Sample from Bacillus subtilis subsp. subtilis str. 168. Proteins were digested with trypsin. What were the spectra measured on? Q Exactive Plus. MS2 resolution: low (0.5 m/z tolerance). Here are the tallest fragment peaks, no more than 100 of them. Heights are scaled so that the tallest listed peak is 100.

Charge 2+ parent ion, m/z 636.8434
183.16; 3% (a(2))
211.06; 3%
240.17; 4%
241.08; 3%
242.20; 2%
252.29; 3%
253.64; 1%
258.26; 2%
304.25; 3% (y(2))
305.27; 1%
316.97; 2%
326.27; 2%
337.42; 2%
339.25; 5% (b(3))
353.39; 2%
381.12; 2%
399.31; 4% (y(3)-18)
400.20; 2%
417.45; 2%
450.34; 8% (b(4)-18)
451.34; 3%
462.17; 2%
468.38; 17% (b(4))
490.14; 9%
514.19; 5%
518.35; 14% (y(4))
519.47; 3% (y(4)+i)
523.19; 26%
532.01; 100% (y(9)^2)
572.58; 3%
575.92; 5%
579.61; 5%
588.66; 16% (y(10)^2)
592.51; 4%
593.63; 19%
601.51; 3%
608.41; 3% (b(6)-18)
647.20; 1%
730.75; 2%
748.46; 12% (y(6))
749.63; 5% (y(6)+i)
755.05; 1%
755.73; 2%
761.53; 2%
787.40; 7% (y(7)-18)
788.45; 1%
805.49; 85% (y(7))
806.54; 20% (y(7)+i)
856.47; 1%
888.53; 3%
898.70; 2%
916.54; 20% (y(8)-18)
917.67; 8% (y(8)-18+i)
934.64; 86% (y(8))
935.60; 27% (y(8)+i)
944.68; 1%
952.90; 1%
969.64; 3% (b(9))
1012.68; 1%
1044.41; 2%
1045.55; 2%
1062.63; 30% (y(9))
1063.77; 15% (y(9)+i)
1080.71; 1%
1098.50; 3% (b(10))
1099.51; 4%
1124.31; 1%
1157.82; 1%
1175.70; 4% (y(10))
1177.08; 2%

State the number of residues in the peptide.
Residues: 11.

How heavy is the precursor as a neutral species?
1271.672 Da, found by subtracting 1.00728 from the m/z and multiplying the difference by 2.

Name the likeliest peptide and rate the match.
PLKEGTETIER
Confidence: near certain, 99%
Lower-ranked matches: none found

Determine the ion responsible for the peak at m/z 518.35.
Ion: y(4). m/z: 518.35. Corresponds to the last 4 residues (TIER), charge 1+.

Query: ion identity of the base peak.
m/z 532.01 is y(9)^2: the last 9 residues (KEGTETIER), charge 2+.